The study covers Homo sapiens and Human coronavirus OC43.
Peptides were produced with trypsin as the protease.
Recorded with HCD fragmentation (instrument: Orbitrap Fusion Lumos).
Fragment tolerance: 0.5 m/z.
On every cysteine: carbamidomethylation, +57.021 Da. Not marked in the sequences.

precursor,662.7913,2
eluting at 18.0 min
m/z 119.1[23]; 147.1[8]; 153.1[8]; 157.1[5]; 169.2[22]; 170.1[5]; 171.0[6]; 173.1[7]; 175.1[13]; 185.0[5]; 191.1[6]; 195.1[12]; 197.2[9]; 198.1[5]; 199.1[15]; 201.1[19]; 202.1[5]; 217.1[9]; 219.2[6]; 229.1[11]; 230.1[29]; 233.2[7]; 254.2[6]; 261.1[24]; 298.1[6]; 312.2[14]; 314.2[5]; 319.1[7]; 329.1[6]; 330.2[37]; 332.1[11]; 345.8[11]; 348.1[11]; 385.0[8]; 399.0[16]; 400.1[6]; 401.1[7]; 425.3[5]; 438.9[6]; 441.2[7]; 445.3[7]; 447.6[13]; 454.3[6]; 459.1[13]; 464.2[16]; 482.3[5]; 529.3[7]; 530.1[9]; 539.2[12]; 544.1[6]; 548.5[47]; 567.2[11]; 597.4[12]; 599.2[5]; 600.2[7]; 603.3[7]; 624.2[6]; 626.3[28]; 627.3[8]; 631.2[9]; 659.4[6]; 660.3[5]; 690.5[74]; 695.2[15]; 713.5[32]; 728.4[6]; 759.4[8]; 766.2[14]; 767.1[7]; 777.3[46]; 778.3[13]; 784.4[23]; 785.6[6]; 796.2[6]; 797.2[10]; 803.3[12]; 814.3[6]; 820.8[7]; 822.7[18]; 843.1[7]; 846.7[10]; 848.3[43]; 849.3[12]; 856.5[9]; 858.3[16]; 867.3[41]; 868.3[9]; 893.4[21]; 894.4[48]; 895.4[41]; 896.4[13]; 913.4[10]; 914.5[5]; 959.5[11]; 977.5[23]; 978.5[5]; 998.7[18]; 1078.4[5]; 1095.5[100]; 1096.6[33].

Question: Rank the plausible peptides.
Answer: ESMEASPEAM[+15.9949]VK (confidence 99%)

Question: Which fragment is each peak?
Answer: {"147.1": "y1", "199.1": "b2-H2O", "217.1": "b2", "229.1": "y2-NH3", "330.2": "b3-H2O", "345.8": "y6++", "348.1": "b3", "459.1": "b4-H2O", "464.2": "y4", "530.1": "b5-H2O", "548.5": "b5", "690.5": "y6", "759.4": "y7-H2O", "777.3": "y7", "778.3": "y7 13C", "848.3": "y8", "849.3": "y8 13C", "959.5": "y9-H2O", "977.5": "y9", "978.5": "y9 13C"}